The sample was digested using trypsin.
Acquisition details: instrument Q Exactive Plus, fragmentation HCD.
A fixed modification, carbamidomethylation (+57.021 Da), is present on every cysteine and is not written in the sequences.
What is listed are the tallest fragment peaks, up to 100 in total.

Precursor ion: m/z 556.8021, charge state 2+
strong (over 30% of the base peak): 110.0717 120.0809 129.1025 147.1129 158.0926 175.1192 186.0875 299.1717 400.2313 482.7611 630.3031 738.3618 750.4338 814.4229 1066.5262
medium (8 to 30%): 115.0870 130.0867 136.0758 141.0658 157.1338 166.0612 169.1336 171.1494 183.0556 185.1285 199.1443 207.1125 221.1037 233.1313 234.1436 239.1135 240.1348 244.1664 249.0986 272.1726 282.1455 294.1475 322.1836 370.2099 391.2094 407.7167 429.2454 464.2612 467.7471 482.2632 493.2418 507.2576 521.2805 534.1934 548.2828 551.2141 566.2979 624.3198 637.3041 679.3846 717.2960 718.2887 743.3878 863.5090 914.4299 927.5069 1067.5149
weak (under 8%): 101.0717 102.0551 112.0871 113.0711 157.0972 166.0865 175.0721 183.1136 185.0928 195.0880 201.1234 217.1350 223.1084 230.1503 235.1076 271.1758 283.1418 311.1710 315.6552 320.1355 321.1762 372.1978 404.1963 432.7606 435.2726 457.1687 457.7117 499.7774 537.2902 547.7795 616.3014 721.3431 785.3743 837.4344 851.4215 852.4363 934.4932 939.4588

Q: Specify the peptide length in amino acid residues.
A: Its length is 10 residues.

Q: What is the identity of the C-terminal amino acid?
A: That is lysine (K).

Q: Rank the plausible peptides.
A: NALALHAQM[Oxidation]K - near certain, 99%

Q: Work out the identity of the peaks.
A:
y1-H2O 129.1025
imm. H 110.0717
a2 158.0926
b2 186.0875
b3 299.1717
y1 147.1129
y7 814.4229
y5 630.3031
y1-NH3 130.0867
b4 370.2099
y4 493.2418
y6-CH4SO 679.3846
y8-CH4SO 863.5090
y8 927.5069
y4-CH4SO 429.2454
y8++ 464.2612
y2 294.1475
y6 743.3878
p-NH3++ 548.2828
b3-NH3 282.1455
y7++ 407.7167
y3-H2O 404.1963
y6++ 372.1978
y5++ 315.6552
imm. Q 101.0717
a3 271.1758
y2-CH4SO 230.1503
LALH internal 435.2726
y9++ 499.7774

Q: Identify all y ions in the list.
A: y1, y2, y4, y5, y6, y7, y8 and y9.